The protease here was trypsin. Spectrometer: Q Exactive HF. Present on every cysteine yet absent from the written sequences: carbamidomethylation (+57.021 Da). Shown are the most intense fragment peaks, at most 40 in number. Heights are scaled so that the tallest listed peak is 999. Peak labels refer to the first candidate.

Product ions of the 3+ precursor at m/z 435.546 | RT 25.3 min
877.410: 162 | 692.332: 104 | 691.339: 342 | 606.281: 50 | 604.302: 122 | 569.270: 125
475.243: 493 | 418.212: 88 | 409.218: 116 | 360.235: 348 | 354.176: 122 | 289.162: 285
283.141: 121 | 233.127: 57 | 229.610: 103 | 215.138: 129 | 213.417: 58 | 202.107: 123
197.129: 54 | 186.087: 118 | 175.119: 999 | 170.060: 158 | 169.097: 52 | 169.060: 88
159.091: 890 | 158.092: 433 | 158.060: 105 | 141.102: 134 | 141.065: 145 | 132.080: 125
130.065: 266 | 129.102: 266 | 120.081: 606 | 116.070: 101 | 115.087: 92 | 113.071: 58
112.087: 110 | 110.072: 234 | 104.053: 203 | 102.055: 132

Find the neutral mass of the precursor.
1303.616 Da; that is (m/z − 1.00728) times 3.

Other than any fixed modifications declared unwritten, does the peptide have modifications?
No, there is none to report.

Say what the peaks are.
{"175.119": "y1 +R", "360.235": "y3 +GK", "604.302": "y5 +ED", "691.339": "y6 +S", "877.410": "y7 +W", "186.087": "b2 +NA", "169.060": "b2-NH3", "158.092": "a2", "102.055": "imm E", "112.087": "imm R-NH3", "159.091": "imm W"}

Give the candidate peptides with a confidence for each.
NAEIWSEDGKR
Conf.: firm, 99%

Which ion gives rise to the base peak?
The identity of the m/z 175.119 peak is y1: the last residue (R), charge 1+.

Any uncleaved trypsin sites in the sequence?
Total missed: 1 (after K10).